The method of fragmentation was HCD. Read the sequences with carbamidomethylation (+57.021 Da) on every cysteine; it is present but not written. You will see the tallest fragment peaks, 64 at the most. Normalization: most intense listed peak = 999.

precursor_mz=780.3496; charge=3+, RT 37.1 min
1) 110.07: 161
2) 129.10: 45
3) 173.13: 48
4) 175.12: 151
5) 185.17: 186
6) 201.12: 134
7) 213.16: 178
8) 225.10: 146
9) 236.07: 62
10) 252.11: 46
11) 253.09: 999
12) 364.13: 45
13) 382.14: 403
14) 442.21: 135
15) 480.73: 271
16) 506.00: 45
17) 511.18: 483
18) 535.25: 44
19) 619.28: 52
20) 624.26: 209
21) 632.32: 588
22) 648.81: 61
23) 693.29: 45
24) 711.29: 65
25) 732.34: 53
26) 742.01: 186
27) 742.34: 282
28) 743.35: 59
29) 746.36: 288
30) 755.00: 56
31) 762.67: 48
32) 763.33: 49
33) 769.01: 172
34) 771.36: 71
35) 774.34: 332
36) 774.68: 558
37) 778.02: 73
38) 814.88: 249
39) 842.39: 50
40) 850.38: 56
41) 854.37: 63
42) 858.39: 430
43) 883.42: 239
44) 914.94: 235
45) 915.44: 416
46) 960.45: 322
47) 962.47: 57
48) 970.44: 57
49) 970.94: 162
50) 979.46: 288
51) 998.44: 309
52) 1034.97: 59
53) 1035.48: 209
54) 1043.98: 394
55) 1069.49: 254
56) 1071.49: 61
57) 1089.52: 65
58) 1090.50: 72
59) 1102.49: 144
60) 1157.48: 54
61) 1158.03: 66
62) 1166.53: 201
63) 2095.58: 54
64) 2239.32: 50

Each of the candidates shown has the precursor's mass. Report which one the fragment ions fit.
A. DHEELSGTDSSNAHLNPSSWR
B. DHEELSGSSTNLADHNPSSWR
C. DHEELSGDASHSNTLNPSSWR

B, i.e. DHEELSGSSTNLADHNPSSWR.

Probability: 0.99
Identified fragments: imm. H (110.07) | int(LS-CO) (173.13) | y_1 (175.12) | int(LS) (201.12) | a_2 (225.10) | int(HN) (252.11) | b_2 (253.09) | b_3-H2O (364.13) | b_3 (382.14) | y_7 2+ (442.21) | b_4 (511.18) | y_9 2+ (535.25) | b_5 (624.26) | y_5 (632.32) | y_11 2+ (648.81) | b_6-H2O (693.29) | b_6 (711.29) | y_20 3+ (742.01) | y_20 3+ M+1 (742.34) | y_6 (746.36) | precursor-H2O 3+ (774.34) | precursor-NH3 3+ (774.68) | y_15 2+ (814.88) | b_16 2+ (854.37) | y_16 2+ (858.39) | y_7 (883.42) | y_17 2+ (914.94) | y_17 2+ M+1 (915.44) | y_18-H2O 2+ (970.44) | y_18-NH3 2+ (970.94) | y_18 2+ (979.46) | y_8 (998.44) | y_19-H2O 2+ (1034.97) | y_19-NH3 2+ (1035.48) | y_19 2+ (1043.98) | y_9 (1069.49) | b_11 (1157.48)